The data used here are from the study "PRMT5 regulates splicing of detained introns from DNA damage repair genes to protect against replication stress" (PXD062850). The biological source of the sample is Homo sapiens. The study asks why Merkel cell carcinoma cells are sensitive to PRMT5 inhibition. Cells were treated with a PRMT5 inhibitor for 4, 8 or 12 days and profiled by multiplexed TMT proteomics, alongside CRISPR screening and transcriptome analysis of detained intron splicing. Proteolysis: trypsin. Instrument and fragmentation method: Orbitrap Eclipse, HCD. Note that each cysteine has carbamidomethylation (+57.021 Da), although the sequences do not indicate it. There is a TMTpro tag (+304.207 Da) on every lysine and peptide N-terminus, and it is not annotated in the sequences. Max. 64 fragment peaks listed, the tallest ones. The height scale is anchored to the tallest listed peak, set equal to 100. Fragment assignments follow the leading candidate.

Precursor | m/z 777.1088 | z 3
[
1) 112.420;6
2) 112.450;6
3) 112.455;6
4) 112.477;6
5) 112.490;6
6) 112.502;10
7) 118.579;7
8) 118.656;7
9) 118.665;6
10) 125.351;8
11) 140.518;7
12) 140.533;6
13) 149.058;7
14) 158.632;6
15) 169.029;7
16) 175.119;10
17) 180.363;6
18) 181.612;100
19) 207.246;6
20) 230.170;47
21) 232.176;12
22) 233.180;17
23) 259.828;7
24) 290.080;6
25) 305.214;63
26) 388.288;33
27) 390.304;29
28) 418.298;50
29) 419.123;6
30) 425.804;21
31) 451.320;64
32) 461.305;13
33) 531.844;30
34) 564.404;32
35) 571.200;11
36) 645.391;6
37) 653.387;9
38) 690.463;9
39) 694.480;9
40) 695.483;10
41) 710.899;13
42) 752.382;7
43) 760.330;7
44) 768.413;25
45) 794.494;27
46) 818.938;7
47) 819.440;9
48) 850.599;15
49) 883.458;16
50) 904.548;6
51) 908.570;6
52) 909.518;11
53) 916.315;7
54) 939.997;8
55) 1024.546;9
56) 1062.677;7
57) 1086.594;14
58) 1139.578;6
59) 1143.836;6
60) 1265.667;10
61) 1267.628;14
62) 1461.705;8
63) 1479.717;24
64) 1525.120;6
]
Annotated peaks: 451.320 -> y1 +K | 564.404 -> y2 +I | 794.494 -> y4 +TE | 909.518 -> y5 +D | 1024.546 -> y6 +D | 1139.578 -> y7 +D | 1267.628 -> y8 +Q | 1479.717 -> y10 +PD | 418.298 -> b1 +I | 850.599 -> b2 +K | 425.804 -> b2 2+ | 1062.677 -> b4 +PD | 531.844 -> b4 2+ | 653.387 -> b6 2+ +QD | 710.899 -> b7 2+ +D | 768.413 -> b8 2+ +D | 818.938 -> b9 2+ +T | 883.458 -> b10 2+ +E | 939.997 -> b11 2+ +I | 1461.705 -> y10-H2O | 390.304 -> a1 | 571.200 -> int PDQDD | 645.391 -> int KPD | 305.214 -> cleaved tag | 819.440 -> b9 2+ isotope
Ranked matches:
- IKPDQDDDTEIK	0.99
Modified residues: only the fixed ones
Calculated monoisotopic mass: 2328.2994 Da
Precursor mass error: +2.2 ppm
Backbone bonds with an ion: 10 of 11
Source protein: Histone acetyltransferase KAT6B (KAT6B, Q8WYB5)
Residues the ladder does not order: P3-D4